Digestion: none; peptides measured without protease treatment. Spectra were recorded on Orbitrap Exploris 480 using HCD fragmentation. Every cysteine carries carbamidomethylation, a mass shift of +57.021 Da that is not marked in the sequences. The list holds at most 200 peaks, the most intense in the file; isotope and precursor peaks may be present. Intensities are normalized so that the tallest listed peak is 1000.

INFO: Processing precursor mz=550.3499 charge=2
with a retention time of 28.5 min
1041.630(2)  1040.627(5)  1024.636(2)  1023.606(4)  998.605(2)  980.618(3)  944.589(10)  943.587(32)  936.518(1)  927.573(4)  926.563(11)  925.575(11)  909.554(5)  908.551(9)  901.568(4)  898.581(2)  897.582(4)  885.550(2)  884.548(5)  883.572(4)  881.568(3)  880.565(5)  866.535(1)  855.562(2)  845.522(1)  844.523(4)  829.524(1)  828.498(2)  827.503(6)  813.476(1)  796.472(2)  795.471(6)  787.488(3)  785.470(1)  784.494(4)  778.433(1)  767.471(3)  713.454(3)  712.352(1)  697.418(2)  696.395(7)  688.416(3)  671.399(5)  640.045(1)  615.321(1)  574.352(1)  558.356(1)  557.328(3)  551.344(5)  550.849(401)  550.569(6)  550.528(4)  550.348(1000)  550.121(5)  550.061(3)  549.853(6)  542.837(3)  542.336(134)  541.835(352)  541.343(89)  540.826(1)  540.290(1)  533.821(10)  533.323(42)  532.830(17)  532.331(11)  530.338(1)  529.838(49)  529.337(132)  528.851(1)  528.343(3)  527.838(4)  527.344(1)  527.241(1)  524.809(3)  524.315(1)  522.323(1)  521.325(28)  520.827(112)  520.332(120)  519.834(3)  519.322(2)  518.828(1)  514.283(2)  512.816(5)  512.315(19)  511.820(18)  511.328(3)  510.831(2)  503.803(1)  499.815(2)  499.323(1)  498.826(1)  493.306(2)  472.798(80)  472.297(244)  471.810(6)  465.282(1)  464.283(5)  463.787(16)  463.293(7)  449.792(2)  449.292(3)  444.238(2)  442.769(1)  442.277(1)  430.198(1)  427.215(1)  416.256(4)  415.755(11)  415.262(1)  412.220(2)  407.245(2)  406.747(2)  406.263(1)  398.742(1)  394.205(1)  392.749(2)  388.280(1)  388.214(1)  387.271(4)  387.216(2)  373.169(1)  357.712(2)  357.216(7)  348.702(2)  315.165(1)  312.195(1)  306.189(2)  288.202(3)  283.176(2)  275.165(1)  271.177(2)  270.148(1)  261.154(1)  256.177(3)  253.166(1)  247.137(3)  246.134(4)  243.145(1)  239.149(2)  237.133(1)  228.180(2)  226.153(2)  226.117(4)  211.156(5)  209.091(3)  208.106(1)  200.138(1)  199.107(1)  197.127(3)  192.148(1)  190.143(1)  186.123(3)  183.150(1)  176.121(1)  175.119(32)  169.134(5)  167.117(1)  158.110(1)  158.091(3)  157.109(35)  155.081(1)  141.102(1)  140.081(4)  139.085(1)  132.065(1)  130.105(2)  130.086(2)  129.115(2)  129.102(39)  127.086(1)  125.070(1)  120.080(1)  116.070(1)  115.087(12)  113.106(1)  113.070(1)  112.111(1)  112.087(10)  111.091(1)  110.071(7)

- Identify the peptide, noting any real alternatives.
  RVMGIRVLR (0.98)

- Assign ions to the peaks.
  imm R-17 112.087 | a1 129.115 | y1-18 157.109 | y1-17 158.091 | y1 175.119 | y1 M+1 176.121 | a2 228.180 | b2-17 239.149 | b2 256.177 | y2-17 271.177 | y2 288.202 | b6-17^2 348.702 | b6^2 357.216 | b3 387.216 | y3 387.271 | b7^2 406.747 | b4-17 427.215 | b4 444.238 | b8^2 463.293 | y8-17^2 463.787 | y8^2 472.297 | y8^2 M+1 472.798 | p-18^2 541.343 | p-17^2 541.835 | p-17^2 M+1 542.336 | p-17^2 M+2 542.837 | p^2 550.348 | p^2 M+1 550.849 | b5 557.328 | b6-17 696.395 | b7-17 795.471 | b7-17 M+1 796.472 | y7 844.523 | y7 M+1 845.522 | a8 897.582 | a8 M+1 898.581 | b8-17 908.551 | b8-17 M+1 909.554 | b8 925.575 | y8-17 926.563 | y8-17 M+1 927.573 | y8 943.587 | y8 M+1 944.589

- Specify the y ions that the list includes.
  y1, y2, y3, y7 and y8.